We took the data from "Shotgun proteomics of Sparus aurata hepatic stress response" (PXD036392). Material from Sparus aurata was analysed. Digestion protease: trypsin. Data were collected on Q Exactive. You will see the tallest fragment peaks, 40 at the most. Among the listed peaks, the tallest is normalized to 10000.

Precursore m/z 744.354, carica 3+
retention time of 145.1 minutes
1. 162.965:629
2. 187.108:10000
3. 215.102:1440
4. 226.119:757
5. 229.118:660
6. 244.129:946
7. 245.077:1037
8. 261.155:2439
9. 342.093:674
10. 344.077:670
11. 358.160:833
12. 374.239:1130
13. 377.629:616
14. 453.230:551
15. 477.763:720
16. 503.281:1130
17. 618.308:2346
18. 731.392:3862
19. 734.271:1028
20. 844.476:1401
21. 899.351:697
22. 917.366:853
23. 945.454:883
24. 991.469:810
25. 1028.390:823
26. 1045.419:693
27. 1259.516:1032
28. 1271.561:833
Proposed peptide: DVQDDVHSSFEQLLDELNK
Confidence: strong, 90%
Formula: C95H147N25O37
Species: Sparus aurata
Peak labels: 187.108 [a2], 215.102 [b2], 229.118 [LD internal], 244.129 [y2-NH3], 245.077 [DE internal], 261.155 [y2], 358.160 [LDE internal], 374.239 [y3], 477.763 [y8-H2O++], 503.281 [y4], 618.308 [y5], 731.392 [y6], 844.476 [y7], 1259.516 [b11]